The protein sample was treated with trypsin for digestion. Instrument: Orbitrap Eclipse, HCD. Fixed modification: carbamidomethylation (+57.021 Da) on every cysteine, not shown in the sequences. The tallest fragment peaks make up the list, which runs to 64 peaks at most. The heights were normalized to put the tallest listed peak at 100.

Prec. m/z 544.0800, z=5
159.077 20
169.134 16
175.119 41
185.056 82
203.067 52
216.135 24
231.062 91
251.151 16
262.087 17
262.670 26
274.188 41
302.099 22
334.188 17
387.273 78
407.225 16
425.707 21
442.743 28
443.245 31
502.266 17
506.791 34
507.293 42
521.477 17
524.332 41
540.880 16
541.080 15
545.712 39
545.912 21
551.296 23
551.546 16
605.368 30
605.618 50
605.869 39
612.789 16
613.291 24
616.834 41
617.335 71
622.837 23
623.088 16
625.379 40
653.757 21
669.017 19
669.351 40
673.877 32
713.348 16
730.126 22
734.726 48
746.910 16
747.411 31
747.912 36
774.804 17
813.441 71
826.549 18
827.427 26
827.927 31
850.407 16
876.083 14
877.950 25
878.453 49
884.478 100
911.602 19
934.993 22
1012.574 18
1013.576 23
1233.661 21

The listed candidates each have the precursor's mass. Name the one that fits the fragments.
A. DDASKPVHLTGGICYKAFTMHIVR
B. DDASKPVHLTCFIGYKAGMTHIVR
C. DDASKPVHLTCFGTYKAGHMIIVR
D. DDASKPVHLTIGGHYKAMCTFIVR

Option: B; peptide: DDASKPVHLTCFIGYKAGMTHIVR.

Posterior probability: 99%
Assigned peaks: 159.077 -> AS internal, 175.119 -> y1, 203.067 -> a2, 216.135 -> SK internal, 231.062 -> b2, 251.151 -> HL internal, 262.087 -> TC internal, 262.670 -> y4^2, 274.188 -> y2, 302.099 -> b3, 334.188 -> PVH internal, 387.273 -> y3, 407.225 -> y7^2, 425.707 -> b8^2, 442.743 -> y8^2, 443.245 -> y8^2 M+1, 506.791 -> y9^2, 507.293 -> y9^2 M+1, 524.332 -> y4, 612.789 -> b11^2, 613.291 -> b11^2 M+1, 616.834 -> y11^2, 625.379 -> y5, 713.348 -> b7, 746.910 -> y13^2, 813.441 -> y7, 850.407 -> b8, 884.478 -> y8, 1012.574 -> y9, 1013.576 -> y9 M+1